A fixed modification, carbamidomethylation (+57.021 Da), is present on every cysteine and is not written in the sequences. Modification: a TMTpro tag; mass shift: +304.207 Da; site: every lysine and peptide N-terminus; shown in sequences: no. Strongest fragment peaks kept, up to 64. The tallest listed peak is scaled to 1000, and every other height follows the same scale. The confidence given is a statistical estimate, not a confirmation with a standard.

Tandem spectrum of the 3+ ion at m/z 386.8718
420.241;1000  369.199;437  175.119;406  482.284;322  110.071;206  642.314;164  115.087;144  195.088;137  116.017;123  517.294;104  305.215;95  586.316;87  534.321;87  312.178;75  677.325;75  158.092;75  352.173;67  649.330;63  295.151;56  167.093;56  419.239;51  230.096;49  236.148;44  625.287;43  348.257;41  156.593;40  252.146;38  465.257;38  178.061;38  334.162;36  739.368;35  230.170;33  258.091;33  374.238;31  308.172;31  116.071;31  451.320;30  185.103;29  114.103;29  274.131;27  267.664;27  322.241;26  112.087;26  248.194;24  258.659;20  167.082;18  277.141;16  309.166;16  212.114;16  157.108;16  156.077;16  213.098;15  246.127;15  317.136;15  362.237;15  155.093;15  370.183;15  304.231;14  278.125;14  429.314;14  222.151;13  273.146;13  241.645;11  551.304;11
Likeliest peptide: DPCLGHR
Reliability: 0.99
Modified residues: only the fixed ones | Precursor mass error: -0.0 ppm | Explained intensity: 75% | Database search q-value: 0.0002 | From protein: Slit homolog 3 protein (SLIT3, O75094) | Order not fixed by the main ion series: none
Assignments:
175.119	y(1)
312.178	y(2)
156.593	y(2)^2+
369.199	y(3)
185.103	y(3)^2+
482.284	y(4)
241.645	y(4)^2+
642.314	y(5)
739.368	y(6)
370.183	y(6)^2+
420.241	b(1)
517.294	b(2)
677.325	b(3)
157.108	y(1)-H2O
158.092	y(1)-NH3
295.151	y(2)-NH3
352.173	y(3)-NH3
465.257	y(4)-NH3
625.287	y(5)-NH3
649.330	a(3)
167.093	internal-GH-CO
195.088	internal-GH
230.096	internal-PC-CO
258.091	internal-PC
308.172	internal-LGH
110.071	imm H
112.087	imm R-NH3
305.215	intact tag

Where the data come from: Sample: Homo sapiens. Digestion enzyme: trypsin. The mass spectrometer used was Orbitrap Exploris 480, with HCD as the fragmentation method.